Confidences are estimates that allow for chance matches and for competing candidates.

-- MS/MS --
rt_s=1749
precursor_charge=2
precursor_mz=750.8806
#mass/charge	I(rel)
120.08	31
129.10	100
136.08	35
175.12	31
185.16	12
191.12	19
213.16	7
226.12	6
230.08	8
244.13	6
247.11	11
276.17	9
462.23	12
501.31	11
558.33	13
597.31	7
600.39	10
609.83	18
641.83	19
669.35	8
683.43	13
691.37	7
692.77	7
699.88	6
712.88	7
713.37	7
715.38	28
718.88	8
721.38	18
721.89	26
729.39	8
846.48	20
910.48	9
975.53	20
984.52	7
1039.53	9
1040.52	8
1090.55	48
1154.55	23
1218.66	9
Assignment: AFKDEYM(+15.99)VNLVR (99%)
Theoretical neutral mass: 1499.7443 Da
Share of listed intensity explained: 49%
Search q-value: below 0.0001
Measured neutral mass: 1499.747 Da
Order not shown by the fragments: A1-F2, Y6-M7, N9-V11
Labelled peaks: 120.08 is imm. F, 136.08 is imm. Y, 175.12 is y1, 191.12 is a2, 462.23 is b4, 501.31 is y4, 600.39 is y5, 609.83 is y10-64^2, 641.83 is y10^2, 718.88 is precursor-64^2, 846.48 is y7-64, 910.48 is y7, 975.53 is y8-64, 1039.53 is y8, 1090.55 is y9-64, 1154.55 is y9

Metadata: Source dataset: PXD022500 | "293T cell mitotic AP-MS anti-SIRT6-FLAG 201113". Taxonomy: Homo sapiens. The sample: strain: HEK293T; material: cells; treatment: paclitaxel (mitotic arrest); time: mitosis; medium: DMEM with 10% fetal bovine serum; extract: anti-FLAG immunoprecipitation, in-gel digest. Peptides were produced with trypsin as the protease. Instrument: Q Exactive HF, HCD.